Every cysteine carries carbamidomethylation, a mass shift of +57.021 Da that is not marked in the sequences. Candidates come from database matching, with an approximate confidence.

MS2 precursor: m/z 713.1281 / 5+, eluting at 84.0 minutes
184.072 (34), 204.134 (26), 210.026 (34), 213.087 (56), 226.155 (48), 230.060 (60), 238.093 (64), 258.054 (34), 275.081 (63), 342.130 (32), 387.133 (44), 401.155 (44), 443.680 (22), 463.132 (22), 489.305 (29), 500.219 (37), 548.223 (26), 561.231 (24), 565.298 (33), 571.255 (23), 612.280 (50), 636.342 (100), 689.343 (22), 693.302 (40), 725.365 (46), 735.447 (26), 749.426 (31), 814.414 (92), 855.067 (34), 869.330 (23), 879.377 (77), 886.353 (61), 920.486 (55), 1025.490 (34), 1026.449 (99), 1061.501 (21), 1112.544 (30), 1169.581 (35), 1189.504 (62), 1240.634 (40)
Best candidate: CNPKPCELPDETAN[Deamidated]GHYSIHAGDDFVFGATIK (confidence 0.75)
Annotated peaks:
258.05	b(2)-NH3
275.08	b(2)
342.13	internal PDE
387.13	internal PCE
443.68	b(7)(2+)
489.31	y(5)
500.22	b(4)
612.28	internal PKPCE
689.34	y(13)(2+)
725.37	internal PKPCEL
735.45	y(7)
855.07	y(24)(3+)
869.33	b(7)-NH3
886.35	b(7)
1025.49	y(19)(2+)
1112.54	y(10)
1169.58	y(11)
1240.63	y(12)

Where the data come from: The origin of the sample is Salmo salar. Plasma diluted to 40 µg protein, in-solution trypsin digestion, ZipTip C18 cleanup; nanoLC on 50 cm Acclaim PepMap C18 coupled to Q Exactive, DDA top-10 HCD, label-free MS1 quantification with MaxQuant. Sample details: material: blood plasma. Cleaved with trypsin. Instrument used: Q Exactive.